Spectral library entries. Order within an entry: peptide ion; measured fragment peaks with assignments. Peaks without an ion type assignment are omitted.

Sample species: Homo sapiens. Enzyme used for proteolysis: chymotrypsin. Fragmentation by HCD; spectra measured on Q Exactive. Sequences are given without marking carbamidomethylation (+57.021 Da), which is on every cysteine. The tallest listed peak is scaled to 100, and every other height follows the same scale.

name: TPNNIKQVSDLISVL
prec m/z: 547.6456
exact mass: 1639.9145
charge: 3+
|m/z|RA|Annotation|
|---|---|---|
|132.102|100|y1|
|159.113|24|int. VS-28|
|171.113|6|a2|
|187.108|20|int. VS|
|199.106|6|b2|
|201.124|12|int. IS|
|231.171|16|y2|
|313.155|24|b3|
|316.150|14|int. SDL|
|427.194|9|b4|
|491.771|7|b9^2+|
|512.283|14|a5|
|540.279|42|b5|
|549.282|58|b10^2+|
|596.815|16|b11-18^2+|
|605.822|37|b11^2+|
|696.880|11|b13-18^2+|
|697.382|13|b13-18^2+ isotope|
|895.499|8|b8|
|1210.643|22|b11|
Certainty: 0.99

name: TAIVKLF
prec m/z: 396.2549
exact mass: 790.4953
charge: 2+
|m/z|RA|Annotation|
|---|---|---|
|120.081|10|Imm-F|
|145.097|100|a2|
|155.081|2|b2-18|
|157.133|8|int. AI-28|
|166.086|10|y1|
|173.092|44|b2|
|185.128|5|int. AI|
|185.165|6|int. IV-28|
|213.160|6|int. IV|
|228.170|24|int. VK|
|242.186|5|int. KL|
|268.164|1|b3-18|
|279.170|7|y2|
|284.195|2|int. AIV|
|286.176|5|b3|
|310.211|4|y5^2+|
|341.254|17|int. IVK|
|407.265|31|y3|
|454.338|26|int. IVKL|
|506.333|25|y4|
|619.417|13|y5|
|690.455|4|y6|
Certainty: 0.99

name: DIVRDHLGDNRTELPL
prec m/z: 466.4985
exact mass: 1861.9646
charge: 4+
|m/z|RA|Annotation|
|---|---|---|
|132.102|10|y1|
|143.118|6|int. LG-28|
|171.113|3|int. LG|
|201.123|19|a2|
|229.120|5|b2|
|229.154|38|y2|
|368.690|16|b6^2+|
|425.232|12|b7^2+|
|453.745|3|b8^2+|
|501.240|7|int. NRTE|
|502.246|10|b9-18^2+|
|507.918|100|b13^3+|
|511.256|7|b9^2+|
|545.612|36|b14^3+|
|599.313|6|b5|
|736.371|29|b6|
|752.371|4|b13-18^2+|
|752.862|5|b13-17^2+|
|761.373|78|b13^2+|
Certainty: 0.99